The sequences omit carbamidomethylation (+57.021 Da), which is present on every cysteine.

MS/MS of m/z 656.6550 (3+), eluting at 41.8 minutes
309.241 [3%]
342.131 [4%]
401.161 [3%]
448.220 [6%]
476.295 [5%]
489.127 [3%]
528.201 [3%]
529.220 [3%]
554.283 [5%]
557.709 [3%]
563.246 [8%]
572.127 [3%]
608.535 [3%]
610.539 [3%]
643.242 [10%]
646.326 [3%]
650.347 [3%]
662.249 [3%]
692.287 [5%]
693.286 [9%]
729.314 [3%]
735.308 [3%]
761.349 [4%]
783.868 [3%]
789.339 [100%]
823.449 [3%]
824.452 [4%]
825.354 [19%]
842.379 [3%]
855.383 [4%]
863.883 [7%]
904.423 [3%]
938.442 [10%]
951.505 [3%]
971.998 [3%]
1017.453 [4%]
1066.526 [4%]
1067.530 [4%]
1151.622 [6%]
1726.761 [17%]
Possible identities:
#1 LKPHLM(ox)SQDIPEDWDK 99%
Modifications: oxidation on M6 | Chemical formula: C87H134N22O28S | Precursor error: -1.4 ppm | Explained intensity: 59% | Backbone bonds with an ion: 9 of 15 | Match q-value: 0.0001 | Order not fixed by the main ion series: L1-K2, P3-H4, L5-S7, W14-K16
What each peak is:
m/z 789.34: y6
m/z 1726.76: y14
m/z 563.25: y4
m/z 863.88: y14++
m/z 448.22: y3
m/z 692.29: y5
m/z 476.30: b4
m/z 1067.53: b9 isotope
m/z 342.13: internal PED
m/z 1066.53: b9
m/z 855.38: y14-NH3++
m/z 1017.45: y8
m/z 823.45: b7
m/z 951.51: b8

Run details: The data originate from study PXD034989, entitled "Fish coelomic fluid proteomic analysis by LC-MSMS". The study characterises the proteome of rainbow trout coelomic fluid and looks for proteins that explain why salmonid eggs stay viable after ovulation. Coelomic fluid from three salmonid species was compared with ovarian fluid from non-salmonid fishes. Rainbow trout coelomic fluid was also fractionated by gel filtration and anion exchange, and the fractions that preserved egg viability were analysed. The protease here was trypsin. The instrument in this experiment was timsTOF Pro.